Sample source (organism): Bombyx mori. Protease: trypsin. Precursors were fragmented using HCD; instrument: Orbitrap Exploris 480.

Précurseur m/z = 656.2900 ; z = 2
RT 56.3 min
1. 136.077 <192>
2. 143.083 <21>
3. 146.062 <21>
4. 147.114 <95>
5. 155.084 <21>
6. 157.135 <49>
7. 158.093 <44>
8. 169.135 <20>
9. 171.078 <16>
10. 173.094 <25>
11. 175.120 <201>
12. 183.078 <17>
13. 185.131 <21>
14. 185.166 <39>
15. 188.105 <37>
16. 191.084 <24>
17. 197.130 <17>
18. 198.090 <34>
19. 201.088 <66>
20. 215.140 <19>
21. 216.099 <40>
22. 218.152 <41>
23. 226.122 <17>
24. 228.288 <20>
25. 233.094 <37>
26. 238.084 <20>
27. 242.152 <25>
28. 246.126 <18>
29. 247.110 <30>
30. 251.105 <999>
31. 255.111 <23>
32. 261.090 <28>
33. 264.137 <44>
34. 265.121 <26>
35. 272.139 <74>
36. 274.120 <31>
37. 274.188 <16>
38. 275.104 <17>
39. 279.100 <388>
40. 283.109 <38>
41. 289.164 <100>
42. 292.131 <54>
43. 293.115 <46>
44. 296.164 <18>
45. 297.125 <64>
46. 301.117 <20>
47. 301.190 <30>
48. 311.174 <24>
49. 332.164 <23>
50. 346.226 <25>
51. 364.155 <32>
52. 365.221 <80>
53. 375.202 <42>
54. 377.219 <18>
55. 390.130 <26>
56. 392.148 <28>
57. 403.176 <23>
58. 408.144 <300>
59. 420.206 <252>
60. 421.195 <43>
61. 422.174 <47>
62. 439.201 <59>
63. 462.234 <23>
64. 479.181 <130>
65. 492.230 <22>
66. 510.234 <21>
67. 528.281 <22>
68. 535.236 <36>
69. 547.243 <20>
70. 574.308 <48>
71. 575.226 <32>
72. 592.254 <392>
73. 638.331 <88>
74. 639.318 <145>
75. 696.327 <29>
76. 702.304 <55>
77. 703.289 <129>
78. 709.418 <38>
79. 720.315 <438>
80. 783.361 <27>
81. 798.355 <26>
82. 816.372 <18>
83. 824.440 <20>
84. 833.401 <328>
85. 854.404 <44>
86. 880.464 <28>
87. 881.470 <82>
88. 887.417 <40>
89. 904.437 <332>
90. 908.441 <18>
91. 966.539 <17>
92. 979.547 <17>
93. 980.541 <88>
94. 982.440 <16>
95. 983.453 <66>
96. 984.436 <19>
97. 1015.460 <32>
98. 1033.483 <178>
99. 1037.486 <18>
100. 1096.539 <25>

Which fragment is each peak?
y1 +R (175.120); y2 +N (289.164); y3 +M (420.206); y4 +D (535.236); y5 +G (592.254); y7 +LQ (833.401); y8 +A (904.437); y9 +E (1033.483); b2 +DY (279.100); b3 +E (408.144); b4 +A (479.181); y1-NH3 (158.093); y2-NH3 (272.139); y3-NH3 (403.176); y5-NH3 (575.226); y7-NH3 (816.372); y8-NH3 (887.417); b2-H2O (261.090); b3-H2O (390.130); a2 (251.105); internal AL-CO (157.135); internal EA-CO (173.094); internal EA-H2O (183.078); internal AL (185.131); internal EA (201.088); internal LQ (242.152); internal YE-CO (265.121); internal YE-H2O (275.104); internal YE (293.115); internal QGD (301.117); internal YEA (364.155); imm(Y) (136.077)

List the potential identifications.
DYEALQGDMNR - 99%
Probable second peptide in the scan: NTIEASFSSAER, charge 2, m/z 656.32; its peaks: b2 (216.099); y3 (375.202); y4 (462.234); y8 (854.404); y9 (983.453); y10 (1096.539)